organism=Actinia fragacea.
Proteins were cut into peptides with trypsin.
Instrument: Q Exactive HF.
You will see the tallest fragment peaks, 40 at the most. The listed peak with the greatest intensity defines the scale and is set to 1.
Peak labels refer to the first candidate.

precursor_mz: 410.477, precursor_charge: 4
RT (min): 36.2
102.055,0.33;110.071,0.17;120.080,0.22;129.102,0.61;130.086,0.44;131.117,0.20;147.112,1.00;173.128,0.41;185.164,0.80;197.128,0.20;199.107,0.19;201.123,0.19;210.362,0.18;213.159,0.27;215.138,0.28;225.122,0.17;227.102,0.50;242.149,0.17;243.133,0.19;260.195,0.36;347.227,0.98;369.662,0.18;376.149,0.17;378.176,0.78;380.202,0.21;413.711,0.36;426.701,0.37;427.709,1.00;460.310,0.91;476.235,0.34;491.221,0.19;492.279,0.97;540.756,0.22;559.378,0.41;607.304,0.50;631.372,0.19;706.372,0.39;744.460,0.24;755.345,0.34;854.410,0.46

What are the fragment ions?
102.055 immonium E, 110.071 immonium H, 129.102 y1-H2O, 130.086 y1-NH3, 147.112 y1, 173.128 internal IS-CO, 185.164 internal VI-CO, 197.128 internal VP, 199.107 internal PE-CO, 201.123 internal IS, 213.159 internal VI, 227.102 internal PE, 260.195 y2, 347.227 y3, 369.662 b6-NH3 2+, 376.149 internal PYD, 378.176 b6 2+, 380.202 b3, 427.709 b7 2+, 460.310 y4, 476.235 b8 2+, 540.756 b9 2+, 559.378 y5, 755.345 b6, 854.410 b7

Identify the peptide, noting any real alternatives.
KNHPYDVPEVISLK [very high]

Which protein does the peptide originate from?
Protein CutA homolog (LOC116297729, A0A6P8I2X6, Actinia tenebrosa), residues 104 to 117.